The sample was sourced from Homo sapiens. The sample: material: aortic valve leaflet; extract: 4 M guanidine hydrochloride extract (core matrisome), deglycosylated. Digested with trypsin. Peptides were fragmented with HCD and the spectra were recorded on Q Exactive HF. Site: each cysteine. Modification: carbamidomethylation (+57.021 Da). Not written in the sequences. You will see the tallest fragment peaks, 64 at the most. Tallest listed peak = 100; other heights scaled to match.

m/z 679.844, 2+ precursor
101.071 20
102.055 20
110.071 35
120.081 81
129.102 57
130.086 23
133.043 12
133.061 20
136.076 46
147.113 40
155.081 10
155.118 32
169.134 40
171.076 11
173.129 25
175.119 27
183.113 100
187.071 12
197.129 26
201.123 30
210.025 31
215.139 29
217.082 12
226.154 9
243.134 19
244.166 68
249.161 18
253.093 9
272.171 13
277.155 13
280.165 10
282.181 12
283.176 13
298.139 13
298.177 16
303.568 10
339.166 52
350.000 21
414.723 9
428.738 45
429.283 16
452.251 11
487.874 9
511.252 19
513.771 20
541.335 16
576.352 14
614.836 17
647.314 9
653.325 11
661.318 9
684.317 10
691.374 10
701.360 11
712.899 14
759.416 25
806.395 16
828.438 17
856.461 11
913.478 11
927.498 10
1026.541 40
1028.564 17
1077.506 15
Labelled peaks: 147.11: y1 | 244.17: y2 | 541.34: y5 | 701.36: y6 | 1077.51: y9 | 183.11: b2 | 282.18: b3 | 511.25: b5 | 129.10: y1-H2O | 130.09: y1-NH3 | 226.15: y2-H2O | 155.12: a2 | 280.17: int. PTV-H2O | 298.18: int. PTV | 120.08: immonium F | 133.04: immonium C(cam)
Candidate: (+26.02)-VGVNDFCPTVPK (fairly confident, 90%)
Bonds covered: 7 of 11
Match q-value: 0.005
Source protein: Asporin (ASPN, Q9BXN1)
Position in protein: 327-338
Taxon: Homo sapiens
Observed mass: 1357.673 Da
Order taken from the database: V1-G2, N4-D5, P8-V10